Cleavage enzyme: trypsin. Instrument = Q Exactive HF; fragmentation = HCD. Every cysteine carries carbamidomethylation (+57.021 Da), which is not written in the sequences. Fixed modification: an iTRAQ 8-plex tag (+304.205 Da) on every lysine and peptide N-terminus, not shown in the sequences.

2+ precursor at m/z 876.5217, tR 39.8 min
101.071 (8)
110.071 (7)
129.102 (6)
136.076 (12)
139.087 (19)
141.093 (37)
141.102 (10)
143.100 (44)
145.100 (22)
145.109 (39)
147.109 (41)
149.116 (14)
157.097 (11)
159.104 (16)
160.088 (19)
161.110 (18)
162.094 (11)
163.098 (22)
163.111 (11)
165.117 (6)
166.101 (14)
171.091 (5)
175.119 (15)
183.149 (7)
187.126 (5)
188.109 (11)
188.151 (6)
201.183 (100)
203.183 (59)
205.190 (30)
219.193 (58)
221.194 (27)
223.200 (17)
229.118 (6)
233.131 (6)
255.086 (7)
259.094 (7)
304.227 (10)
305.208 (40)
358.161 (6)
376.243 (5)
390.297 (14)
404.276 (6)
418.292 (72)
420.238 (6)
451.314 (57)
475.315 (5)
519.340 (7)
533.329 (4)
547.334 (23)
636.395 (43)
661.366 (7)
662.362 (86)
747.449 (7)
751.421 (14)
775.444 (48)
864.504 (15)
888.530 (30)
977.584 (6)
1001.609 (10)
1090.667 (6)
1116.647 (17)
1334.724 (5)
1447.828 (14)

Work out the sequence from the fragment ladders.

Neutral mass 1751.029 Da (precursor m/z 876.5217, 2+).

Here is the y series, read from the C-terminus and starting from water plus a proton (19.018):
y1 451.314: +432.296 = K(+304.21)
y3 636.395: +185.081 = a gap that could be A + N, or G + Q
y4 751.421: +115.026 = maybe D
y5 864.504: +113.083 = L/I
y6 977.584: +113.080 = L/I
y7 1090.667: +113.083 = L/I
y9 1334.724: +244.057 = a gap that could be D + E
Delta (MH+ - last y): 417.31 = L/I with the terminal +304.21

Series: b; read from: N-terminus; start: a proton (1.007):
b1 418.292: +417.285 = L/I with the terminal +304.21
b2 547.334: +129.042 = E
b3 662.362: +115.028 = maybe D
b4 775.444: +113.082 = L/I
b5 888.530: +113.086 = L/I
b6 1001.609: +113.079 = L/I
b7 1116.647: +115.038 = maybe D
Gap from the last b ion to MH+ - H2O: 617.38 = unidentified residues

From these steps alone: LE(115.028 Da)LLL(115.038 Da)(185.081 Da)K. Leu and Ile weigh the same, so both are written L.

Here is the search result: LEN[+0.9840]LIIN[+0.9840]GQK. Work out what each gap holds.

N[+0.9840] accounts for the 115.028 gap (calc. 115.027).
N[+0.9840] accounts for the 115.038 gap (calc. 115.027).
GQ accounts for the 185.081 gap (calc. 185.080).
Calculated mass 1751.029 Da; observed 1751.029 Da.

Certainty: 0.99
Fragment matches:
662.362 → b(3)
418.292 → b(1)
451.314 → y(1)
775.444 → b(4)
636.395 → y(3)
305.208 → whole tag
888.530 → b(5)
547.334 → b(2)
1116.647 → b(7)
864.504 → y(5)
751.421 → y(4)
390.297 → a(1)
1001.609 → b(6)
101.071 → imm Q
747.449 → a(4)
519.340 → a(2)
1090.667 → y(7)
358.161 → internal EN[+0.9840]L
977.584 → y(6)
1334.724 → y(9)